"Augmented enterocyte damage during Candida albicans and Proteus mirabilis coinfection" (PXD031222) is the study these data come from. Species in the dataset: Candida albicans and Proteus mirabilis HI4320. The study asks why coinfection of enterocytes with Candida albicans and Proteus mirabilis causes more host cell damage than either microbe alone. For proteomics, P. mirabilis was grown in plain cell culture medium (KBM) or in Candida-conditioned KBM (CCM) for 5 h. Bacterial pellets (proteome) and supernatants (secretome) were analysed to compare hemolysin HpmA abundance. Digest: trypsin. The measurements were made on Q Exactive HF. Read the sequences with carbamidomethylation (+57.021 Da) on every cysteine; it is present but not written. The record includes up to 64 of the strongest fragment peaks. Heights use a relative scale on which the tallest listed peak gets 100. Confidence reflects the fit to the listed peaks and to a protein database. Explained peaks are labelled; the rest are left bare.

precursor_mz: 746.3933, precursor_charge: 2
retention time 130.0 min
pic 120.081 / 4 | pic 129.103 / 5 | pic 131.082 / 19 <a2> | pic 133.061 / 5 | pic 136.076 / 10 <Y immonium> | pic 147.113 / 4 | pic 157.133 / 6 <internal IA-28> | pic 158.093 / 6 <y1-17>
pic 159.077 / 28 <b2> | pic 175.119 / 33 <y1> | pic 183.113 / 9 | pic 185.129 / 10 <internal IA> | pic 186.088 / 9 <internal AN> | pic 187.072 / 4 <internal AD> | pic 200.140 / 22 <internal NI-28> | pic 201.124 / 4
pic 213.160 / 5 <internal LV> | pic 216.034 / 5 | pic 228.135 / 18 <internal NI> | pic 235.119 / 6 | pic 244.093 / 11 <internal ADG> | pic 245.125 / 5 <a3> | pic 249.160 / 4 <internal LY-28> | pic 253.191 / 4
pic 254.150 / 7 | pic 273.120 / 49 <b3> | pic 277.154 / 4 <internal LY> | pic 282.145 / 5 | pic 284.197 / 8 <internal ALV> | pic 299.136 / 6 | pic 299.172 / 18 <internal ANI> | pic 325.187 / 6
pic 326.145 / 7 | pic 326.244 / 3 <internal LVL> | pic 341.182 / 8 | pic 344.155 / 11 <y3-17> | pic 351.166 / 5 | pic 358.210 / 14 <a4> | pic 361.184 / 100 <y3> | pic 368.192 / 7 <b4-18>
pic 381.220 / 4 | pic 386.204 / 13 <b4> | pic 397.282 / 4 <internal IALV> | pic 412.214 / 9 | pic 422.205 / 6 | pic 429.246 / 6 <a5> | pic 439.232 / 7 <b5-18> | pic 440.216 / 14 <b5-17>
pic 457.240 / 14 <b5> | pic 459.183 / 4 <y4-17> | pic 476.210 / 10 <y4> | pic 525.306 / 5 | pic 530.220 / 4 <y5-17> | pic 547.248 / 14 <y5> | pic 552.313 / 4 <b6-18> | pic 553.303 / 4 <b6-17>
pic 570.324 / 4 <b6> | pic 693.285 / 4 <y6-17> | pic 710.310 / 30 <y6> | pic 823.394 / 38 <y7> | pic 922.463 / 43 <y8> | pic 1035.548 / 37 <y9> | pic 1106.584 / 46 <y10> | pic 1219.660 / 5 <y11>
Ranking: {"SANIALVLYADGER": "very high"}
Modifications: none | Molecular formula: C65H106N18O22 | Share of listed intensity explained: 86% | Cleavages seen: 11 of 13 | Species: Proteus mirabilis | Precursor neutral mass: 1490.772 Da